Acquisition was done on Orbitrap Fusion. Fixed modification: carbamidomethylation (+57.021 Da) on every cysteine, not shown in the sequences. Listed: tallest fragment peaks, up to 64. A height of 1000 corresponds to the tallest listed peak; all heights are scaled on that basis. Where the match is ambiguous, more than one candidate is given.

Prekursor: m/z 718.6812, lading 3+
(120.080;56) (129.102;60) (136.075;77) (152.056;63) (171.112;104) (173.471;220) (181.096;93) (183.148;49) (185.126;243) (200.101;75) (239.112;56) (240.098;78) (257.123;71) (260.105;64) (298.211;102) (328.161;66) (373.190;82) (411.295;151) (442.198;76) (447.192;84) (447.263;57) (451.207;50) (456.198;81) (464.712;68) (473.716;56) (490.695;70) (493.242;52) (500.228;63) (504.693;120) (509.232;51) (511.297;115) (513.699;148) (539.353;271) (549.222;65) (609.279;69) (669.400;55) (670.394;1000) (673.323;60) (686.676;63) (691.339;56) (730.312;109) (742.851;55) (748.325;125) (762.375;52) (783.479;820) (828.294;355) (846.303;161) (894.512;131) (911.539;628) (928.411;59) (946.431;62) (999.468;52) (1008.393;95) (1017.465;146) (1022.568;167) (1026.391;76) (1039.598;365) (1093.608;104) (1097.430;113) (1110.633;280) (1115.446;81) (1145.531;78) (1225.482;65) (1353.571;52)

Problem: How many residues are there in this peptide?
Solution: 18 residues long.

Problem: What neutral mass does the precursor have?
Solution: 2153.022 Da, found by subtracting 1.00728 from the m/z and multiplying the difference by 3.

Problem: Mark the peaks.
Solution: y1 185.126 | y2 298.211 | y3 411.295 | y4 539.353 | y5 670.394 | y6 783.479 | y7 911.539 | y8 1039.598 | y9 1110.633 | b7 846.303 | b10 1115.446 | y7-NH3 894.512 | y8-NH3 1022.568 | y9-NH3 1093.608 | b7-H3PO4 748.325 | b7-H2O 828.294 | b9-H3PO4 946.431 | b9-H2O 1026.391 | b9-H3PO4++ 473.716 | b9-H2O++ 513.699 | b10-H3PO4 1017.465 | b10-H2O 1097.430 | b10-H3PO4++ 509.232 | b10-H2O++ 549.222 | b11-H3PO4 1145.531 | b11-H2O 1225.482 | internal AQ 200.101 | internal QQ 257.123 | internal MQ 260.105 | internal AQQ 328.161 | internal QIM 373.190 | internal PR[Label:13C(6)15N(4)]DN 493.242 | internal PR[Label:13C(6)15N(4)]DNPT 691.339

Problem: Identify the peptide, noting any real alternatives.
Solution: EGS[Phospho]PR[Label:13C(6)15N(4)]DNPTAQQIMQLLR[Label:13C(6)15N(4)] - almost certain

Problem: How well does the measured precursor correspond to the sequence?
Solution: Expected m/z 718.6807; deviation +0.7 ppm.